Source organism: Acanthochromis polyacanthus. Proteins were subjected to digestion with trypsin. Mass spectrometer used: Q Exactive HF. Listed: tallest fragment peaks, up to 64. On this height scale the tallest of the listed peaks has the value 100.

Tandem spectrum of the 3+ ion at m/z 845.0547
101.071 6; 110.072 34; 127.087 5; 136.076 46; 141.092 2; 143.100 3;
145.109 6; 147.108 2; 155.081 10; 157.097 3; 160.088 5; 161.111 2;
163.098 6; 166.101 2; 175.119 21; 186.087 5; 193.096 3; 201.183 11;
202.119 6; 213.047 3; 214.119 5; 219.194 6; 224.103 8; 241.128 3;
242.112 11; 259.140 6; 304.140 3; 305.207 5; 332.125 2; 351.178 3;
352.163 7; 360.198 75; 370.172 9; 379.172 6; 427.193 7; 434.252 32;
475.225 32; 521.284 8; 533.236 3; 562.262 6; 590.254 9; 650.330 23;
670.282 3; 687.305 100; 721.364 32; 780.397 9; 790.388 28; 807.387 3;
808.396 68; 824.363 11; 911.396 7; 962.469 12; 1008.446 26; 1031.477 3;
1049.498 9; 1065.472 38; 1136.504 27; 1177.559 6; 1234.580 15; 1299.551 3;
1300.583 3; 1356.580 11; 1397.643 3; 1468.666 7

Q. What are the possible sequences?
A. [iTRAQ8plex]-ESEASPGSQGYAGPSHPDDGQR [high, 99%]

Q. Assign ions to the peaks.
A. imm Q = 101.071 | imm H = 110.072 | int PG-CO = 127.087 | imm Y = 136.076 | int PG = 155.081 | y1+ = 175.119 | int QG = 186.087 | int SPG-H2O = 224.103 | int SPG = 242.112 | y3+ = 360.198 | int PGSQ = 370.172 | int GPSH = 379.172 | int PGSQG = 427.193 | b1+ = 434.252 | y4+ = 475.225 | b2+ = 521.284 | y10++ = 533.236 | y5+ = 590.254 | b3+ = 650.330 | y6-NH3+ = 670.282 | y6+ = 687.305 | b4+ = 721.364 | a5+ = 780.397 | b5-H2O+ = 790.388 | b5+ = 808.396 | y7+ = 824.363 | y8+ = 911.396 | b7+ = 962.469 | y9+ = 1008.446 | b8-H2O+ = 1031.477 | b8+ = 1049.498 | y10+ = 1065.472 | y11+ = 1136.504 | b9+ = 1177.559 | b10+ = 1234.580 | y12+ = 1299.551 | y13+ = 1356.580 | b11+ = 1397.643 | b12+ = 1468.666

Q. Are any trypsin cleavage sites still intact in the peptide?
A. No missed cleavages.